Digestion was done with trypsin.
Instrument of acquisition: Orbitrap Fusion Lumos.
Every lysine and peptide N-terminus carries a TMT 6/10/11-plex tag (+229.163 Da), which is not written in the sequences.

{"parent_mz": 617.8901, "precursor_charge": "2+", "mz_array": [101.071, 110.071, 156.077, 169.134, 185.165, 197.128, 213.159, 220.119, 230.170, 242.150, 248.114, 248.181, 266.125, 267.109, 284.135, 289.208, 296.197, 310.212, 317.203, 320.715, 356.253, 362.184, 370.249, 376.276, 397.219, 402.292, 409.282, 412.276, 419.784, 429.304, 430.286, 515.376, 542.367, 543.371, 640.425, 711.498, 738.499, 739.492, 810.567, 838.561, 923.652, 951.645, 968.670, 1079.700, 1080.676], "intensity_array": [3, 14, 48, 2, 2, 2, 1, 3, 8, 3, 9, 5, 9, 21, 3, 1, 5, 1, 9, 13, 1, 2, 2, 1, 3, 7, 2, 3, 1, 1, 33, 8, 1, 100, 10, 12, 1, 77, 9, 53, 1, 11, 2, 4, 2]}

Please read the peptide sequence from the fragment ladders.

The precursor appears at m/z 617.8901 with charge 2+; its neutral mass is 1233.766 Da.

y ladder, read from the C-terminal end, beginning with water plus a proton (19.018):
y1 156.077: +137.059 = H
y2 284.135: +128.058 = Q
y3 397.219: +113.084 = L/I
MH+ minus the last y ion: 837.55 = a stretch of undetermined residues

Reading from the N-terminal end, the b series starts at a proton (1.007):
b1 317.203: +316.196 = S with the terminal +229.16
b2 430.286: +113.083 = L/I
b3 543.371: +113.085 = L/I
b4 640.425: +97.054 = P
b5 739.492: +99.067 = V
b6 838.561: +99.069 = V
b7 951.645: +113.084 = L/I
b8 1079.700: +128.055 = Q
From the final b ion to the full peptide (MH+, water subtracted): 137.06 = H

The match is the peptide SLLPVVIQH. Its calculated mass is 1233.765 Da. The steps do not tell L from I, so the letters chosen there are not shown by the ladders.

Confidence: firm
Peak annotations: 156.077 -> y1; 284.135 -> y2; 397.219 -> y3; 317.203 -> b1; 430.286 -> b2; 543.371 -> b3; 640.425 -> b4; 739.492 -> b5; 838.561 -> b6; 951.645 -> b7; 1079.700 -> b8; 266.125 -> y2-18; 267.109 -> y2-17; 412.276 -> b2-18; 289.208 -> a1; 402.292 -> a2; 515.376 -> a3; 711.498 -> a5; 810.567 -> a6; 923.652 -> a7; 169.134 -> internal PV-28; 185.165 -> internal VI-28; 197.128 -> internal PV; 213.159 -> internal VI; 242.150 -> internal IQ; 296.197 -> internal PVV; 310.212 -> internal LPV; 409.282 -> internal LPVV; 101.071 -> immonium Q; 110.071 -> immonium H; 230.170 -> whole tag